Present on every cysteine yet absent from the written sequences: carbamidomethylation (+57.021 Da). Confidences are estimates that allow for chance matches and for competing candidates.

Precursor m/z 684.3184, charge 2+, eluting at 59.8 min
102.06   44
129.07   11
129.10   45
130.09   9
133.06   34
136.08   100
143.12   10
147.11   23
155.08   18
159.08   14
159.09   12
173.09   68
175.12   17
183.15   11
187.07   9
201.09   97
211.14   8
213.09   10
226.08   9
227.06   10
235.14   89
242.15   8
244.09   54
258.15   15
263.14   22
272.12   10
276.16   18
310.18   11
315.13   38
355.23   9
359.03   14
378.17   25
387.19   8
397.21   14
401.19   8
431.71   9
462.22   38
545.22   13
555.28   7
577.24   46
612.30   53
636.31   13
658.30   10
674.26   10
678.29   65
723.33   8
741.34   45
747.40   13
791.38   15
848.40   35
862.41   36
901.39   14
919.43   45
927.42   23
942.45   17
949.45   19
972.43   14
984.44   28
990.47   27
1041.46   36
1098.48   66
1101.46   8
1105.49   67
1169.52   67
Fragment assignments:
y1 +R 175.12
y5 636.31
y7 +PE 862.41
y7(2+) 431.71
y8 +G 919.43
y9 +A 990.47
y10 +D 1105.49
b2 +YV 263.14
b3 +D 378.17
a2 235.14
internal DAG 244.09
E immonium 102.06
Y immonium 136.08
Likeliest peptide: YVDAGPETMTQR (99%)
Modified residues: none | Elemental formula: C57H90N16O21S | Theoretical neutral mass: 1366.6187 Da | Matched intensity: 31% | Bonds covered: 6 of 11 | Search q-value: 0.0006 | Measured neutral mass: 1366.622 Da | Termini: one end was not made by the enzyme

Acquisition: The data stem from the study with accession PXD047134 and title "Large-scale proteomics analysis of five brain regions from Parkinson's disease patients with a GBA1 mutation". The origin of the sample is Homo sapiens. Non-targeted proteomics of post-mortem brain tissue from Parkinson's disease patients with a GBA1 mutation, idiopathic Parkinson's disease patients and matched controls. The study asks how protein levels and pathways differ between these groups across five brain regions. Experimental condition: material: brain tissue; clinical group: idiopathic Parkinson's disease. The enzyme used for digestion was trypsin. Fragmentation: HCD; instrument: Q Exactive HF.